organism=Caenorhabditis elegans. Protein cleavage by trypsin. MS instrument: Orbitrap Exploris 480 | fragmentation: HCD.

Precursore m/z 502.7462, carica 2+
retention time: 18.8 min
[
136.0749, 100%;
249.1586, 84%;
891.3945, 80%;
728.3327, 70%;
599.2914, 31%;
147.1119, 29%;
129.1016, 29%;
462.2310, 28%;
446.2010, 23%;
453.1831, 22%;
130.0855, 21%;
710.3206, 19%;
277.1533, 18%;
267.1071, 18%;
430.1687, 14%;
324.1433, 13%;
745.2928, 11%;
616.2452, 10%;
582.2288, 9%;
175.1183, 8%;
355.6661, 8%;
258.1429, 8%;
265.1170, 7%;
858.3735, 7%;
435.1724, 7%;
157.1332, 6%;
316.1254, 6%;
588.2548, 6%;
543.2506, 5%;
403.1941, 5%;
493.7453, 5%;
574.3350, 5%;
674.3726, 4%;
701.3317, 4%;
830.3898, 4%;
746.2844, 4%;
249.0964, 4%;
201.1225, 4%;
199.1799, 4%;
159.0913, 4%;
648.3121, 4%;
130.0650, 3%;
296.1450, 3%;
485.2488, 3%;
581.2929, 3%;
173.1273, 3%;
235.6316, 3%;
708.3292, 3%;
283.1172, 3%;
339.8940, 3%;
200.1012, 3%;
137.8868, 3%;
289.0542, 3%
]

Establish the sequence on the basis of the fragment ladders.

In neutral form, the 2+ precursor at m/z 502.7462 has a mass of 1003.478 Da.

Here is the y series, read from the C-terminus and starting from water plus a proton (19.018):
y1 147.1119: +128.0941 = K
y3 462.2310: +315.1191 = possibly E + W (order not shown)
y4 599.2914: +137.0604 = H
y5 728.3327: +129.0413 = E
y6 891.3945: +163.0618 = Y
Gap from the last y ion to MH+: 113.09 = L/I

b series from the N-terminal end, starting value H+ (1.007):
b2 277.1533: +276.1460 = possibly L/I + Y (order not shown)
b4 543.2506: +266.0973 = possibly E + H (order not shown)
b6 858.3735: +315.1229 = possibly E + W (order not shown)
Subtract the last b ion from the whole peptide (MH+, less water): 128.10 = K

Partial sequence: LYEH[gap 315.1229]K. L is written for L/I.

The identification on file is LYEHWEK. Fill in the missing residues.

WE weighs 315.122, for the gap of 315.1229.
The whole peptide comes to 1003.476 Da, against 1003.478 measured.

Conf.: high, 95%
Fragment annotation:
y1	147.1119
y3	462.2310
y4	599.2914
y5	728.3327
y6	891.3945
y6^2	446.2010
b2	277.1533
b4	543.2506
b6	858.3735
y1-18	129.1016
y1-17	130.0855
y2-18	258.1429
y5-18	710.3206
y5-18^2	355.6661
a2	249.1586
int EH-18	249.0964
int EH	267.1071
int WE	316.1254
int HW	324.1433
int YEH	430.1687
int EHW-18	435.1724
int EHW	453.1831
int EHWE	582.2288
int YEHW	616.2452
immonium Y	136.0749
immonium W	159.0913